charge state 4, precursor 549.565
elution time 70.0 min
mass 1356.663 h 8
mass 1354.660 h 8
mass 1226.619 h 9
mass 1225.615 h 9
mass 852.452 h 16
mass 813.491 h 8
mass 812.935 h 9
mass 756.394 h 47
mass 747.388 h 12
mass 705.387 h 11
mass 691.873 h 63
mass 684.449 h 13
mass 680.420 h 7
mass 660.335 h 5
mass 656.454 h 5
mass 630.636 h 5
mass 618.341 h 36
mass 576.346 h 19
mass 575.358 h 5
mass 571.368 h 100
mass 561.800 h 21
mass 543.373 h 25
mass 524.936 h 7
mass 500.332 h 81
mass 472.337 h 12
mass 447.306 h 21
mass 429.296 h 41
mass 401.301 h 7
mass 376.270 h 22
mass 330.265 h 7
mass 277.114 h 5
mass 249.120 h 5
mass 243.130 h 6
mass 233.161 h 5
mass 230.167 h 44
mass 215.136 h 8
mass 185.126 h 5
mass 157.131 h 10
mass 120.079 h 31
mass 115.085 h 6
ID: K[+229.1629]AAALEFLNRFEEAK[+229.1629], 0.99
Mods: a TMT 6/10/11-plex tag on K1 and a TMT 6/10/11-plex tag on K15
Matched intensity: 90%
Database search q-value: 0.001
Protein's organism: Mus musculus
Observed mass: 2194.231 Da
Fragment assignments: F immonium 120.079; internal-AL-CO 157.131; internal-AL 185.126; internal-LE-CO 215.136; whole tag 230.167; internal-LE 243.130; internal-EF-CO 249.120; internal-EF 277.114; a1 330.265; y1 376.270; a2 401.301; b2 429.296; y2 447.306; a3 472.337; b3 500.332; a4 543.373; y7++ 561.800; b4 571.368; y3 576.346; y8++ 618.341; a5 656.454; b5 684.449; y9++ 691.873; y4 705.387; y10-H2O++ 747.388; y10++ 756.394; y11++ 812.935; b6 813.491; y5 852.452

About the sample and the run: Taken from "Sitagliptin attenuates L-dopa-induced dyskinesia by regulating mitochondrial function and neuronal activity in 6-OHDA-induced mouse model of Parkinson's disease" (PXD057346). Sample species: Mus musculus. Proteins were digested with trypsin. Fragmentation: HCD; instrument: Orbitrap Exploris 240.